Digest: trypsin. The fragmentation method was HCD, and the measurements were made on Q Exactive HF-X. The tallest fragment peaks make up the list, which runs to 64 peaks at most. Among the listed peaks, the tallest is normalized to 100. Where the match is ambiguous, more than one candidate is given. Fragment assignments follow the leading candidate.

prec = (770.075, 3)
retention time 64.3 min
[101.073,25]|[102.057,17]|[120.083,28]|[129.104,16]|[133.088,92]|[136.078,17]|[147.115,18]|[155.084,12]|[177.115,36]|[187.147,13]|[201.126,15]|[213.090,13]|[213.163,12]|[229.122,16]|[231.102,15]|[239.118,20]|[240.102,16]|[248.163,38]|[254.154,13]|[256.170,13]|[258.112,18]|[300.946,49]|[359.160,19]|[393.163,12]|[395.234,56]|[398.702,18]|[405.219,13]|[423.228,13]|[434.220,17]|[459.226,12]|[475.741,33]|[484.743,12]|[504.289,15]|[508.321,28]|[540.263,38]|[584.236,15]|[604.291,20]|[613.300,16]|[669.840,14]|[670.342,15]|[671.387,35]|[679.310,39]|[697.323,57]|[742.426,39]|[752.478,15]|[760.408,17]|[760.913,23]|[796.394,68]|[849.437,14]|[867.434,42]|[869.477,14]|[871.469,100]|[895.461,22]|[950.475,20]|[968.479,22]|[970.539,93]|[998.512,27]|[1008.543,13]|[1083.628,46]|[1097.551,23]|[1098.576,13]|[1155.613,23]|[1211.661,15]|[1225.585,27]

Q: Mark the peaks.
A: 871.47 y7+ | 970.54 y8+ | 796.39 b7+ | 697.32 b6+ | 395.23 y3+ | 1083.63 y9+ | 867.43 b8+ | 742.43 y6+ | 679.31 b6-H2O+ | 248.16 y2+ | 540.26 b10-H2O++ | 671.39 y5+ | 475.74 b9-H2O++ | 508.32 y4+ | 120.08 immonium F | 1225.59 b11+ | 101.07 immonium Q | 968.48 b9+ | 239.12 b2+ | 950.48 b9-H2O+ | 604.29 b11-H2O++ | 359.16 TEQ internal | 258.11 EQ internal | 147.12 y1+ | 398.70 b7++ | 434.22 b8++ | 136.08 immonium Y | 102.06 immonium E | 240.10 b4-H2O++ | 229.12 VE internal | 129.10 y1-H2O+ | 613.30 b11++ | 231.10 TE internal | 201.13 SI internal | 584.24 b5+ | 670.34 b12++ isotope | 669.84 b12++ | 213.09 TE-H2O internal | 484.74 b9++ | 213.16 IV internal

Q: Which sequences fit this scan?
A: THEESIVATEQLVEAYLFTK - confident

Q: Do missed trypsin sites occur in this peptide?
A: Zero.

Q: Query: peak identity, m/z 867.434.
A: The peak at m/z 867.434 belongs to b8+, i.e. the first 8 residues (THEESIVA), charge 1+.

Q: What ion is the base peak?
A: What appears at m/z 871.469 is y7+, namely the last 7 residues (EAYLFTK), charge 1+.

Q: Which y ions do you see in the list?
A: y1, y2, y3, y4, y5, y6, y7, y8 and y9.